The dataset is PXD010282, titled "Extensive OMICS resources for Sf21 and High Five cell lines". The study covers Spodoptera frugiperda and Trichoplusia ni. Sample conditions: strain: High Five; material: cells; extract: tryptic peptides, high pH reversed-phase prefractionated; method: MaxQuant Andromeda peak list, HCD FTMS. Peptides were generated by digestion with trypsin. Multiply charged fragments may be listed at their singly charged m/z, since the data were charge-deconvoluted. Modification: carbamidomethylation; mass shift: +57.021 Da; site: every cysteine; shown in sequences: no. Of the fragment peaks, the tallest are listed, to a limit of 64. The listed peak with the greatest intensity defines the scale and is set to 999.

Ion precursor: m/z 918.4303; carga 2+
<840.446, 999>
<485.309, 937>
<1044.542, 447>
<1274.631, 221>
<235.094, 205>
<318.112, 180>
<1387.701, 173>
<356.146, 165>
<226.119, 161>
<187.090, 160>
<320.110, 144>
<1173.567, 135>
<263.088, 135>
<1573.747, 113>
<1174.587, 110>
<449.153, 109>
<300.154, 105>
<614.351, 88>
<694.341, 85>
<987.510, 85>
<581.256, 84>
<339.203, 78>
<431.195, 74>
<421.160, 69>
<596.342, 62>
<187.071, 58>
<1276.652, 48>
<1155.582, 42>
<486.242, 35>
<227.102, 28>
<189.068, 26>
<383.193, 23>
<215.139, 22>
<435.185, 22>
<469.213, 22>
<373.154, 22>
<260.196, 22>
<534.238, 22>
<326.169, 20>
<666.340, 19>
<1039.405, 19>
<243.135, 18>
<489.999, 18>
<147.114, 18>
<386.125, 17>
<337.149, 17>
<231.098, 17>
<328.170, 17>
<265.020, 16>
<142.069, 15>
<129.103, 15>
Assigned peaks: y1 +K 147.114, y2 +I 260.196, y4 +PQ 485.309, y5 +E 614.351, y7 +PE 840.446, y8 +F 987.510, y9 +G 1044.542, y10 +E 1173.567, y11 +T 1274.631, y12 +L 1387.701, y14 +GE 1573.747, b2 +MM 263.088, b3 +G 320.110, b4 +E 449.153, y1-18 129.103, y5-18 596.342, y10-18 1155.582, a2 235.094, a4 421.160, internal GE 187.071, internal MG 189.068, internal LT 215.139, internal PQ 226.119, internal PE 227.102, internal TE 231.098, internal EL 243.135, internal GEL 300.154, internal MGE 318.112, internal PQI 339.203, internal PEE 356.146, internal MGEL 431.195, internal TEGF 435.185, internal PEEPQ 581.256, internal PEEPQI 694.341
Sequence: MMGELTEGFPEEPQIK
Certainty: 99%
Mods: none
Formula: C80H126N18O27S2
Precursor mass error: -1.1 ppm
Matched intensity: 90%
Protein match: Phosphotriesterase-related protein (LOC113498045, A0A7E5VZM3)
Protein positions: 148-163